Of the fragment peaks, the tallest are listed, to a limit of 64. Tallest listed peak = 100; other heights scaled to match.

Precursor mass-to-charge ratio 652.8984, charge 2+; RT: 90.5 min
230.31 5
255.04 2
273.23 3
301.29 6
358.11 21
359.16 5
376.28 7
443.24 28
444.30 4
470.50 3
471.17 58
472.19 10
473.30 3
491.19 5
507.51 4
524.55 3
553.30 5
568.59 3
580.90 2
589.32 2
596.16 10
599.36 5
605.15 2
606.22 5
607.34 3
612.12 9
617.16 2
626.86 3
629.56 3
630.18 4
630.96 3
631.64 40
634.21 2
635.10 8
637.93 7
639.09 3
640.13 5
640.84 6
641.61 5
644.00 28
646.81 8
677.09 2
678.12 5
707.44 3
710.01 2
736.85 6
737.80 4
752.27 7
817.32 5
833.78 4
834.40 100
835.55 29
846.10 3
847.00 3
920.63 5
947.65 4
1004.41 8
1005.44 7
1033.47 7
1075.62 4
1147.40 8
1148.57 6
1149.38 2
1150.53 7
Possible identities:
1. (+229.16)-AGLPPSPALPR | 80%
2. (+229.16)-GALPPSPALPR | 20%
The fragments do not clearly separate these candidates.
Precursor neutral mass: 1303.782 Da
Fragment assignments (top candidate):
834.40 → y8
471.17 → b3
835.55 → y8 iso1
644.00 → prec-H2O++
443.24 → a3
358.11 → b2
472.19 → b3 iso1
1004.41 → y10
1033.47 → b9
752.27 → b6
359.16 → b2 iso1
553.30 → y5
817.32 → y8-NH3
255.04 → y2-NH3

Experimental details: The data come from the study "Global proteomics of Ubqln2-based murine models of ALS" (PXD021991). Organisms in this study: Homo sapiens and Mus musculus. Recorded for this sample: material: hippocampus; tmt channels: Ubqln2 knockout and wild type littermates mixed; method: TMT10-plex SPS-MS3, Orbitrap Fusion; fraction: 8. Peptides were produced with trypsin as the protease. Fragmentation was carried out by CID. Expect fragment mass errors of up to 0.5 m/z.